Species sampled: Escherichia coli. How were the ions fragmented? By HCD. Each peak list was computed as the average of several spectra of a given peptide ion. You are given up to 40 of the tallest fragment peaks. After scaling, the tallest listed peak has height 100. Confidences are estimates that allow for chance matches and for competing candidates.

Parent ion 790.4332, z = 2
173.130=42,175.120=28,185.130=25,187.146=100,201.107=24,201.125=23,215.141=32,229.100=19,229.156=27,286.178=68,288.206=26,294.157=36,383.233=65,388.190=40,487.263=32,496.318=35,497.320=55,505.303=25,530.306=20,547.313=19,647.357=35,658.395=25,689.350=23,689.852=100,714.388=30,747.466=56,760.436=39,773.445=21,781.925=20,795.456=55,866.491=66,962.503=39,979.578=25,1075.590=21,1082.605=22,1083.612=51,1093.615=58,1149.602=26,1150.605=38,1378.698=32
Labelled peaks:
- y1, 175.120
- y2, 288.206
- y5, 658.395
- y6, 795.456
- y7, 866.491
- y8, 979.578
- y9, 1093.615
- y9 2+, 547.313
- b3, 388.190
- b4, 487.263
- b6, 714.388
- parent-NH3 2+, 781.925
Likeliest peptide: Q(pyro)YLVNLAHLQEIR
Est. probability: 0.99
PTMs: cyclisation to pyroglutamate on Q1
Elemental formula: C72H114N20O20
Stretches of unproven order: Q1-L3, L9-E11